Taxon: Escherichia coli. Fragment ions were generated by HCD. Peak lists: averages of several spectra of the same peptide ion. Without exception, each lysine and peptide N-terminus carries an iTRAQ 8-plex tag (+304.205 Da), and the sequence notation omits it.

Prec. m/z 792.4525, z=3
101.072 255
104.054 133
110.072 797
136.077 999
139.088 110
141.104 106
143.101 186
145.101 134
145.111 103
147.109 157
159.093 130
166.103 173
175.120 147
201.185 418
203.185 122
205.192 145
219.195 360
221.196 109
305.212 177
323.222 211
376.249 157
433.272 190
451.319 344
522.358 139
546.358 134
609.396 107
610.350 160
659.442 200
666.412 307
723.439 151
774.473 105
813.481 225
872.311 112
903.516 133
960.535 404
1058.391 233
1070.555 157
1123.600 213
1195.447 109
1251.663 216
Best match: QLIDEGYQVVLFGSAK, secure
Modified residues: only the fixed ones
Elemental formula: C95[13C]14H175N25[15N]2O31
Explained intensity: 47%
Identified fragments:
  101.072 Imm-Q
  136.077 Imm-Y
  305.212 cleaved tag
  433.272 b1
  451.319 y1
  522.358 y2
  546.358 b2
  609.396 y3
  659.442 b3
  666.412 y4
  774.473 b4
  813.481 y5
  903.516 b5
  960.535 b6
  1123.600 b7
  1251.663 b8